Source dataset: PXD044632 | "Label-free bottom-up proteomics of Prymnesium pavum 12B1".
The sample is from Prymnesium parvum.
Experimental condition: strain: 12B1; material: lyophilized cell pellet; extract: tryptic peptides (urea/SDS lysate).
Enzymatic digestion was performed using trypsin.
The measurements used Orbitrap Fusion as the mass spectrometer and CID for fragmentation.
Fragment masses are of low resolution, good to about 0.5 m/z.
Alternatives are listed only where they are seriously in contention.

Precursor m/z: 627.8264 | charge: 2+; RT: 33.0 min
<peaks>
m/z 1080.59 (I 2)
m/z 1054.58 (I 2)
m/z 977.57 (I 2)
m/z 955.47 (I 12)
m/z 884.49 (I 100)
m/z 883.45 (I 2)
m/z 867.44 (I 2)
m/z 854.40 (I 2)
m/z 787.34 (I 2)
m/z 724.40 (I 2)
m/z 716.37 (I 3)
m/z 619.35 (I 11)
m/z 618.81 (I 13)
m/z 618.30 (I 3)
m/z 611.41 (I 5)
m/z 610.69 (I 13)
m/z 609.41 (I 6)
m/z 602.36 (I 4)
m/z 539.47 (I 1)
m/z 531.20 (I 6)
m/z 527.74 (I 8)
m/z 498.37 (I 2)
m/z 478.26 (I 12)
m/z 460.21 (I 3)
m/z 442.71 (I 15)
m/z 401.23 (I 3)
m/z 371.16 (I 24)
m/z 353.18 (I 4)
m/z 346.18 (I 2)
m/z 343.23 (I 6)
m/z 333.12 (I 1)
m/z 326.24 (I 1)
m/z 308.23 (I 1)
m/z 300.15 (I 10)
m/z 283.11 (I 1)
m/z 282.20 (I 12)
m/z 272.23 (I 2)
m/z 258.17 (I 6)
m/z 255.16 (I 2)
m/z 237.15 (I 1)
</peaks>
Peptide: LSVAPANAANGNR, 99%
Modifications: none
Calculated monoisotopic mass: 1253.6476 Da
Error: -7.5 ppm
Share of listed intensity explained: 78%
Bond coverage: 9 of 12
Residues whose order the peaks leave open: L1-S2, P5-A6, G11-N12
What each peak is: b3-H2O 282.20; b3 300.15; a4 343.23; y3 346.18; b4-H2O 353.18; b4 371.16; y9 2+ 442.71; y4 460.21; y10 2+ 478.26; y11 2+ 527.74; y5 531.20; y6 602.36; precursor-H2O 2+ 618.81; y7 716.37; b8 724.40; y9 884.49; y10 955.47; y11 1054.58; b12 1080.59